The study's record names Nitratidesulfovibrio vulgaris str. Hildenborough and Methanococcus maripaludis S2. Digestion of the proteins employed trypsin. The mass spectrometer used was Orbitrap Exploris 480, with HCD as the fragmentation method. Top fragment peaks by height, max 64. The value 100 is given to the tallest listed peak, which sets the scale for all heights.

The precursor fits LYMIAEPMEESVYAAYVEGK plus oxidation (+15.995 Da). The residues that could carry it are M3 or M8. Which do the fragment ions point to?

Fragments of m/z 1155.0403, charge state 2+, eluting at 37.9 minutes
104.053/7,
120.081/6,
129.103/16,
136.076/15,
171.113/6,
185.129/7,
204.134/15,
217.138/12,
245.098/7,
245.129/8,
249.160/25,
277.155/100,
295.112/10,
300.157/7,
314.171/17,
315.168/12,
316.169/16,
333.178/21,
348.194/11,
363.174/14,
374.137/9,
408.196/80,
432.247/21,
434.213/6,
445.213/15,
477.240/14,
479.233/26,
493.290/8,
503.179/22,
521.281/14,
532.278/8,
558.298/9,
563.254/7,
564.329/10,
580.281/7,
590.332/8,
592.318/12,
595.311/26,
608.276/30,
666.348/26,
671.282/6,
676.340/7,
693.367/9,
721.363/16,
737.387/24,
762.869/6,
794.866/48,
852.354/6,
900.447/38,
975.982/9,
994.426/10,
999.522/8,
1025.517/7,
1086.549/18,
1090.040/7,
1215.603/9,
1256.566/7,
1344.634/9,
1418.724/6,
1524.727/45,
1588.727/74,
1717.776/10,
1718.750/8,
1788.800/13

A modification at M8 accounts for b3 at 408.196, y14++ at 794.866 and y14 at 1588.727, whereas one at M3 does not. M8 carries the modification: LYMIAEPM(ox)EESVYAAYVEGK.

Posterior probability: 0.99
Fragment matches: imm M 104.053; y1-H2O 129.103; imm Y 136.076; int(IA) 185.129; y2 204.134; int(PM(ox)) 245.098; a2 249.160; b2 277.155; int(YM) 295.112; int(IAE) 314.171; y3-H2O 315.168; int(MIA) 316.169; y3 333.178; int(EPM(ox)) 374.137; b3 408.196; y4 432.247; int(MIAE) 445.213; int(YMIA) 479.233; int(EPM(ox)E) 503.179; b4 521.281; b5 592.318; y5 595.311; y6 666.348; a6 693.367; b6 721.363; y7 737.387; y14-CH4SO++ 762.869; y14++ 794.866; y8 900.447; y9 999.522; y10 1086.549; y11 1215.603; y12 1344.634; y14-CH4SO 1524.727; y14 1588.727; y15 1717.776; y16 1788.800